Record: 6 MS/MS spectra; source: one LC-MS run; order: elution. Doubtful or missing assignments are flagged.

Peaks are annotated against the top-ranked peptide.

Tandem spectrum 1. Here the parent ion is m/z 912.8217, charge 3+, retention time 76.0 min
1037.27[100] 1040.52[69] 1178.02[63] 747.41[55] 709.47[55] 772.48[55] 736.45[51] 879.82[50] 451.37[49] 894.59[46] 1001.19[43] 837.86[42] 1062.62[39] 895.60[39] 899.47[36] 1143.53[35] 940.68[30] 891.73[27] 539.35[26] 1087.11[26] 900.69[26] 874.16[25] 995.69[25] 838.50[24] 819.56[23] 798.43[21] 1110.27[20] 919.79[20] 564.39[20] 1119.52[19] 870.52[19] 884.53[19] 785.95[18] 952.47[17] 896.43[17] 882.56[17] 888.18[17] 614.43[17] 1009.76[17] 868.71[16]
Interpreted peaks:
y1 451.37
y2 564.39
y4 736.45
y5 899.47
y6 1062.62
y15^2+ 995.69
b4 747.41
b7 1119.52
b10^2+ 709.47
b13^2+ 837.86
b14^2+ 919.79
b15^2+ 1001.19
b17^2+ 1087.11
b18^2+ 1143.53
y5-NH3 882.56
Shortlist:
* (+304.21)-EQGQPFQGQLSGLYYN(+0.98)GLK(+304.21), 85%
From protein: Neurexin-1 (NRXN1, Q9ULB1) | Organism: Homo sapiens | Residues the ladder does not order: E1-Q4, P5-Q7, G8-L10, S11-L13, N16-G17

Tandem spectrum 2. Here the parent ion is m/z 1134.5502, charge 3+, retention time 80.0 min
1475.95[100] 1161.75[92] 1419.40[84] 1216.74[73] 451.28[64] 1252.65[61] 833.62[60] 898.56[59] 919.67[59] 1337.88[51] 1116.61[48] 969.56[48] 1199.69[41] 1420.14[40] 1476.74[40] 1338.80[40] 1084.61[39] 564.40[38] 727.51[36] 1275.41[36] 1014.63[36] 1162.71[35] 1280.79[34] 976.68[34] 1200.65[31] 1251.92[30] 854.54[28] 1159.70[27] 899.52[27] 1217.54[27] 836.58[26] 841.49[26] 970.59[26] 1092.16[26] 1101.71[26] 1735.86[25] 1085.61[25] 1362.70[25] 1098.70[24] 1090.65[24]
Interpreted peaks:
y1 451.28
y2 564.40
y3 727.51
y4 841.49
y5 898.56
y6 969.56
y7 1084.61
y8 1199.69
y9 1362.70
y13 1735.86
b5 854.54
b6 1014.63
b7 1161.75
b11^2+ 833.62
b13^2+ 919.67
b14^2+ 976.68
b16^2+ 1101.71
b18^2+ 1216.74
b19^2+ 1251.92
b20^2+ 1280.79
b21^2+ 1337.88
b22^2+ 1419.40
b23^2+ 1475.95
b5-H2O 836.58
y5 isotope 899.52
y6 isotope 970.59
y7 isotope 1085.61
b7 isotope 1162.71
y8 isotope 1200.65
Shortlist:
* (+304.21)-VHLSIC(+57.02)FPEYDGN(+0.98)NSYDDAGNYIK(+304.21) via the M+1 peak, 70%
* (+304.21)-VHLSIC(+57.02)FPEYDGNN(+0.98)SYDDAGNYIK(+304.21) via the M+1 peak, 15%
From protein: Guanine nucleotide-binding protein G(t) subunit alpha-2 (GNAT2, P19087) | Organism: Homo sapiens

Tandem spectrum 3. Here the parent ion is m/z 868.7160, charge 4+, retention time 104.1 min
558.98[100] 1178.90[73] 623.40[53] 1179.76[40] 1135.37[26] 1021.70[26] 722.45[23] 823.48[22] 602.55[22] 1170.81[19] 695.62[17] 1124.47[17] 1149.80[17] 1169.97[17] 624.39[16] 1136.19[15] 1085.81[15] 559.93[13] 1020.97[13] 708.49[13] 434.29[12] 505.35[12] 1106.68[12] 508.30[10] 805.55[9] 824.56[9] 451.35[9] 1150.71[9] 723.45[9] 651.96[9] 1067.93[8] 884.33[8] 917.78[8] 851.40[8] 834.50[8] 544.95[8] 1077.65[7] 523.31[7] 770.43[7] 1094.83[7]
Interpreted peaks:
y1 451.35
y2 508.30
y3 623.40
y4 722.45
y5 823.48
y8^2+ 558.98
y9^2+ 602.55
y10^2+ 651.96
b1 434.29
b7 1106.68
b16^2+ 1020.97
b17^2+ 1085.81
b18^2+ 1135.37
b19^2+ 1178.90
y5-H2O or b12^2+ 805.55
y3 isotope 624.39
y4 isotope 723.45
y5 isotope 824.56
Shortlist:
* (+304.21)-EPLFESVTSLDSFGNLEVSPPVTVN(+0.98)GK(+304.21), 90%
From protein: Protein-arginine deiminase type-2 (PADI2, Q9Y2J8) | Organism: Homo sapiens | Residues the ladder does not order: P2-V7, T8-L16, P20-V22

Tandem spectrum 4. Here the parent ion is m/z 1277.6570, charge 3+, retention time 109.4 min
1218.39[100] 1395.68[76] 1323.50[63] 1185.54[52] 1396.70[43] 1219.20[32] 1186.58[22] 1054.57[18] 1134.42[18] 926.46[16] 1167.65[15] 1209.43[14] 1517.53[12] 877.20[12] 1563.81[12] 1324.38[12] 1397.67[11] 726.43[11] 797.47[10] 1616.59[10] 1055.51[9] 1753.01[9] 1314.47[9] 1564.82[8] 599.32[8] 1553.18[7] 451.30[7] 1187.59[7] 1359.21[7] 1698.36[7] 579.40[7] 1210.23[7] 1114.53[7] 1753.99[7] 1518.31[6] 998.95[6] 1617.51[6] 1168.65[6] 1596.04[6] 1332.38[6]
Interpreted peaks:
y1 451.30
y2 579.40
y3 726.43
y5 926.46
y6 1054.57
y7 1167.65
y12 1753.01
y12^2+ 877.20
y14^2+ 998.95
y17^2+ 1134.42
y21^2+ 1323.50
y22^2+ 1359.21
y27^2+ 1616.59
b2 599.32
b7 1114.53
b8 1185.54
b12 1563.81
b22^2+ 1332.38
y21-H2O^2+ 1314.47
y4 or b4 797.47
y19^2+ or b20^2+ 1218.39
b10 or y9 1395.68
y25^2+ or b25^2+ 1517.53
y6 isotope 1055.51
y7 isotope 1168.65
b8 isotope 1186.58
b12 isotope 1564.82
y12 isotope 1753.99
Shortlist:
* (+304.21)-MYPTDDSAPLPAGTLDQPLFEVIQEAM(+15.99)QK(+304.21) via the M+1 peak, 90%
From protein: Glycogen debranching enzyme (AGL, P35573) | Organism: Homo sapiens | Residues the ladder does not order: M1-Y2, P3-S7, P9-A12, G13-L15, D16-Q17, P18-V22, E25-A26

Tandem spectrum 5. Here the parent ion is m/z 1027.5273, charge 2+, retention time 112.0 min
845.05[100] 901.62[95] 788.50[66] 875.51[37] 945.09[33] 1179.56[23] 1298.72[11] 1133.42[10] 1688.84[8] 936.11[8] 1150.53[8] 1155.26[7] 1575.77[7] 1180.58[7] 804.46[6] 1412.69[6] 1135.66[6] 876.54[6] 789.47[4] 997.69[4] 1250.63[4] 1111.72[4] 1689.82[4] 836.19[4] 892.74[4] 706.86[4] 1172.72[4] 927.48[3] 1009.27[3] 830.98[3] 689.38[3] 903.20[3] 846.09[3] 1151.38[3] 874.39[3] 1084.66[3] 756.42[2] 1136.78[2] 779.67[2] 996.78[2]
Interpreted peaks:
y6 756.42
y9 1179.56
y10 1250.63
b4 689.38
b5 804.46
b6 875.51
b8 1135.66
b9 1298.72
b10 1412.69
b12 1688.84
b6 isotope 876.54
b8 isotope 1136.78
y9 isotope 1180.58
b12 isotope 1689.82
Shortlist:
* (+304.21)-GVDLDAPYYNYIISF, 99%
From protein: Prolow-density lipoprotein receptor-related protein 1 (LRP1, Q07954) | Organism: Homo sapiens | Peptide ends: one end was not made by the enzyme | Residues the ladder does not order: G1-L4, P7-Y8, Y11-I12, I13-F15

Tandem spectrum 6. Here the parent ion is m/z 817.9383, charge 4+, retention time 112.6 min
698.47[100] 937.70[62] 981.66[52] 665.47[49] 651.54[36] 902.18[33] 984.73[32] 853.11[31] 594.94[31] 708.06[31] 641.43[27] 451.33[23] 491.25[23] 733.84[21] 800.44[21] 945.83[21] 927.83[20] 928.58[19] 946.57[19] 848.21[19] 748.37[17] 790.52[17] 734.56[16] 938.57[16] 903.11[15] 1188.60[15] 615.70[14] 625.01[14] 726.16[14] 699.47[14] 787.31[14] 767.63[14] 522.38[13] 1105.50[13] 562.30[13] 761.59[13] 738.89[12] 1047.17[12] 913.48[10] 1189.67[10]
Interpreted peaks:
y1 451.33
y2 522.38
y5 913.48
y9^2+ 641.43
y10^2+ 698.47
y11^2+ 733.84
y13^2+ 848.21
y14^2+ 927.83
y15^2+ 984.73
b9 1188.60
b9^2+ 594.94
b11^2+ 708.06
b14^2+ 902.18
b15^2+ 937.70
b10^2+ or y3-H2O 651.54
b5 or y12^2+ 790.52
b9 isotope 1189.67
Shortlist:
* (+304.21)-PTLSSEVGIIIC(+57.02)DIANPASLDEM(+15.99)AK(+304.21), 90%
From protein: Saccharopine dehydrogenase-like oxidoreductase (SCCPDH, Q8NBX0) | Organism: Homo sapiens | Residues the ladder does not order: P1-I9, D13-I14, P17-L20, D21-M23

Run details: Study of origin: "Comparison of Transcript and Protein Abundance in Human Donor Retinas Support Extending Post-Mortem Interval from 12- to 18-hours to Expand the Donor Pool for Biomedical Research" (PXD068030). Material from Homo sapiens was analysed. Conditions of this sample: material: retina (macular punch inferior to fovea); mixed in multiplex: post-mortem interval 12 h and 18 h, 7 donors; fraction: high pH fraction 27% acetonitrile. The peptides result from digestion with trypsin. Recorded with CID fragmentation (instrument: Orbitrap Eclipse). Low-resolution MS/MS; allow 0.5 m/z on fragment masses.